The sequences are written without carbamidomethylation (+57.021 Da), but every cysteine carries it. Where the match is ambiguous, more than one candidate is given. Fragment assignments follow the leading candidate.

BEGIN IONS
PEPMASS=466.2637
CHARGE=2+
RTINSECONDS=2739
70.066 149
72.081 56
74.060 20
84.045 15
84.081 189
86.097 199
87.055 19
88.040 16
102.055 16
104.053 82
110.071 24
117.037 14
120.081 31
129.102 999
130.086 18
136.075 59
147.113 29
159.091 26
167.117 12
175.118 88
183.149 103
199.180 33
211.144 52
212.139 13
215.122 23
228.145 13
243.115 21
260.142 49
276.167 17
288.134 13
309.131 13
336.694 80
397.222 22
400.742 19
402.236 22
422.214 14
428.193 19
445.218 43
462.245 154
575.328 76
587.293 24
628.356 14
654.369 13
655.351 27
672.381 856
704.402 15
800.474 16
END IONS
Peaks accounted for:
- 70.066: Imm-P
- 74.060: Imm-T
- 84.081: Imm-K-17
- 86.097: Imm-L/I
- 104.053: Imm-M
- 159.091: Imm-W
- 175.118: y1
- 183.149: int(PI-28)
- 211.144: int(PI)
- 243.115: b2-17
- 260.142: b2
- 276.167: y2
- 288.134: int(WT)
- 336.694: y5^2+
- 397.222: int(PIW)
- 400.742: y6^2+
- 445.218: y3-17
- 462.245: y3
- 575.328: y4
- 654.369: y5-18
- 655.351: y5-17
- 672.381: y5
- 800.474: y6
Proposed sequence: MKPIWTR
Assignment confidence: very strong, 99%
Mods: none
Elemental formula: C43H70N12O9S
Calculated mass: 930.5109 Da
Error: +2.0 ppm
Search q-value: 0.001
Source protein: HSP90A (MEDL_57432, A0A8S3UNI6)
Residues: 542-548
Organism: Mytilus edulis

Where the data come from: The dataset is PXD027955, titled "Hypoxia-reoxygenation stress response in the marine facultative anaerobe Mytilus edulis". Species sampled: Mytilus edulis. Experimental condition: material: digestive gland mitochondria; extract: phosphoprotein enrichment; treatment: hypoxia-reoxygenation (10 min anoxia, 15 min reoxygenation). Digestion protease: trypsin. The peptides were measured on Q Exactive.